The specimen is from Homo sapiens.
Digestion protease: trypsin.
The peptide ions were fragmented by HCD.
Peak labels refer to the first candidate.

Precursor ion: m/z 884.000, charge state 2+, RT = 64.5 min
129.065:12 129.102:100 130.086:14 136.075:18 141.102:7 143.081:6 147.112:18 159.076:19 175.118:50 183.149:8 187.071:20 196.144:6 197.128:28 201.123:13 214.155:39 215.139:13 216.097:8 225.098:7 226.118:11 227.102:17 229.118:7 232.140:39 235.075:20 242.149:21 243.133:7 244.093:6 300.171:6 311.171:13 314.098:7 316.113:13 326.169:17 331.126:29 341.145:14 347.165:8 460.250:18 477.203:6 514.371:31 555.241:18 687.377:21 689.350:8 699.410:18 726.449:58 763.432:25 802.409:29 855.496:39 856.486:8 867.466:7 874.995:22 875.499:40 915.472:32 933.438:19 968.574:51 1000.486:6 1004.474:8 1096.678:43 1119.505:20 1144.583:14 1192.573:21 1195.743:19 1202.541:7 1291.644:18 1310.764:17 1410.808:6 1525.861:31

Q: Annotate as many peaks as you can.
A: y1 at 175.118; y4 at 514.371; y6 at 726.449; y7 at 855.496; y8 at 968.574; y9 at 1096.678; y10 at 1195.743; y11 at 1310.764; y13 at 1525.861; y13(2+) at 763.432; b2 at 242.149; b3-H2O at 311.171; b5-NH3 at 555.241; a2 at 214.155; precursor-H2O(2+) at 874.995; precursor-NH3(2+) at 875.499; internal IS at 201.123; internal LE-CO at 215.139; internal SQ at 216.097; internal EP at 227.102; internal DI at 229.118; internal LE at 243.133; internal QD at 244.093; internal PDI at 326.169; internal SQD at 331.126

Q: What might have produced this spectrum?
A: QISQDVKLEPDILLR [very strong, 99%]

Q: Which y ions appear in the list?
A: y1, y4, y6, y7, y8, y9, y10, y11 and y13.

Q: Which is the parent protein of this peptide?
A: AMP deaminase 2 (AMPD2, Q01433), residues 112 to 126.

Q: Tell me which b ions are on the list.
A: b2.